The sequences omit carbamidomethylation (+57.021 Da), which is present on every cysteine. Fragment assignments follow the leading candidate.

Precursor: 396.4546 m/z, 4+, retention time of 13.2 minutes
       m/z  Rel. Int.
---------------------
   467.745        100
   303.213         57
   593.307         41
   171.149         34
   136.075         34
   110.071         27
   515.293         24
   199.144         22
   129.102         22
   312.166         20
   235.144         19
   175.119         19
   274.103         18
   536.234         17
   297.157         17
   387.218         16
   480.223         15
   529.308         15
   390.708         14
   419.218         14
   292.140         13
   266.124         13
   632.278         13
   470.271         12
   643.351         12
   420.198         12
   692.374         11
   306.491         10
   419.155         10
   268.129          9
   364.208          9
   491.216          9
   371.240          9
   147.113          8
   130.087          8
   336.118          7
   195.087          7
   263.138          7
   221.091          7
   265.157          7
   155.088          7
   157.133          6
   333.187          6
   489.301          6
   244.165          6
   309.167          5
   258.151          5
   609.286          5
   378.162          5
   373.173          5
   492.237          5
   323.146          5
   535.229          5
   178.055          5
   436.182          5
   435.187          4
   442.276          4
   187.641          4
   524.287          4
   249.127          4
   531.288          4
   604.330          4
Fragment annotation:
imm H: 110.071
imm Y: 136.075
y(1): 175.119
int GH: 195.087
int YG: 221.091
a(2): 235.144
y(4) 2+: 258.151
b(2): 263.138
int HQ: 266.124
int GDT: 274.103
int PGH: 292.140
y(2): 303.213
y(8) 3+: 312.166
int GHQ: 323.146
int YGD: 336.118
y(6) 2+: 390.708
y(7) 2+: 419.218
int PGHQ: 420.198
b(4): 435.187
y(8) 2+: 467.745
y(4): 515.293
y(9) 2+: 524.287
b(5): 536.234
b(12)-NH3 2+: 632.278
y(5): 643.351
Proposed peptide: VYGDTIPGHQPDKR
Reliability: 99%
Mods: none; Share of listed intensity explained: 56%; Bond coverage: 10 of 13; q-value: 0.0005; Measured neutral mass: 1581.789 Da

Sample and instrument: Experimental condition: material: biological traces on historical clothing; extract: SDS-PAGE single band, trypsin digest. Peptides were generated by digestion with trypsin. Run on Orbitrap Astral.